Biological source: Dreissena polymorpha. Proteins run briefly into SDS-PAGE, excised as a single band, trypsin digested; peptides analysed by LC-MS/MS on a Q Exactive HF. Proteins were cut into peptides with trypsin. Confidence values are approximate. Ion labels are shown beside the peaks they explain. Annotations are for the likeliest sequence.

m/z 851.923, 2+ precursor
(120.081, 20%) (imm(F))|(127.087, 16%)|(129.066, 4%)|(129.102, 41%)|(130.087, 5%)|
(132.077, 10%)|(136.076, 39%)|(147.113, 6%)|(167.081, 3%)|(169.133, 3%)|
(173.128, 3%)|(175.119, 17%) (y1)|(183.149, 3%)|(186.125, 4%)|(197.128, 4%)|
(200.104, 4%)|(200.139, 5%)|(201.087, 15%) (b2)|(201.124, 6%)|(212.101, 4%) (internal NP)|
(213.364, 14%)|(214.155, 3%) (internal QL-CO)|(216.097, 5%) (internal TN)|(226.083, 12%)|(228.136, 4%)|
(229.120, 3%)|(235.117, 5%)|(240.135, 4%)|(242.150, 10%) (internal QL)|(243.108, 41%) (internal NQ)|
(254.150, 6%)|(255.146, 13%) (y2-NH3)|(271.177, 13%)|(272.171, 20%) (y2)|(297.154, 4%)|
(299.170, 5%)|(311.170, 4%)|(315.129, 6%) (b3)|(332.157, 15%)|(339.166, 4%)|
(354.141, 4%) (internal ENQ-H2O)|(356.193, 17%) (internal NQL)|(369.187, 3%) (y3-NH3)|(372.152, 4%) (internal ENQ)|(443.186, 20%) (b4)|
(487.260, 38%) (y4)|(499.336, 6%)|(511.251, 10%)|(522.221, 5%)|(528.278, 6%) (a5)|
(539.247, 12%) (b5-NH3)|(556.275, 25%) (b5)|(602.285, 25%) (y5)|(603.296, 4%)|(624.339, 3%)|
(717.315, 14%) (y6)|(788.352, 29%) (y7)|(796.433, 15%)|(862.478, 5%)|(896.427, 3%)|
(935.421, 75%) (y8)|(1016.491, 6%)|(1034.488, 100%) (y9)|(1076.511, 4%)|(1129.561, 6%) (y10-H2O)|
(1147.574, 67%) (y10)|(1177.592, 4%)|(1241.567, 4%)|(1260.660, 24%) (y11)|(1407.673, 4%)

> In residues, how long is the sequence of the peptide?
Residues: 15.

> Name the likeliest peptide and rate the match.
- AENQLIVFADDTNPR - 99%

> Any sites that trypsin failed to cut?
There are none.

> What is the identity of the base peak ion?
The annotation at m/z 1034.488 is y9, which stands for the last 9 residues (VFADDTNPR), charge 1+.